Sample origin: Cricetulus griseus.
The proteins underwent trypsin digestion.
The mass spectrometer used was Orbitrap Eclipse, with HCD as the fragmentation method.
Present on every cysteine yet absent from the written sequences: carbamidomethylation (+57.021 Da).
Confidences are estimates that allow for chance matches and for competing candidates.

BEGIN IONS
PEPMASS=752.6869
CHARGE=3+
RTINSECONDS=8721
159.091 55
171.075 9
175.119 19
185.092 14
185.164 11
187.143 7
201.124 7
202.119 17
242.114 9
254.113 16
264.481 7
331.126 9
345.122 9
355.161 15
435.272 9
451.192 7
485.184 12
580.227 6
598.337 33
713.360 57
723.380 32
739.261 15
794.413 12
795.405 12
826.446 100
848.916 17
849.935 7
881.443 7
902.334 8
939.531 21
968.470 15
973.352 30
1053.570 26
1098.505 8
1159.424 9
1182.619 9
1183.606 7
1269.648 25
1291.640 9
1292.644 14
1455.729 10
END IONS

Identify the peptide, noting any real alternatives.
{"[Acetyl]-AACTGGPGSWSENILDYFLR": "very likely, 90%"}

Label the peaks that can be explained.
159.091 -> imm. W; 175.119 -> y1; 185.092 -> b2; 242.114 -> PGS internal; 331.126 -> SEN internal; 345.122 -> b3; 435.272 -> y3; 485.184 -> b5-H2O; 598.337 -> y4; 713.360 -> y5; 826.446 -> y6; 848.916 -> y14(2+); 939.531 -> y7; 1053.570 -> y8; 1182.619 -> y9; 1269.648 -> y10; 1455.729 -> y11

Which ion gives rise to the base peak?
The annotation at m/z 826.446 is y6, which stands for the last 6 residues (LDYFLR), charge 1+.

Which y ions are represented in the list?
y1, y3, y4, y5, y6, y7, y8, y9, y10, y11 and y14.

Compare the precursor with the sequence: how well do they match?
From the calculated m/z, 752.6845, an error of +3.2 ppm follows.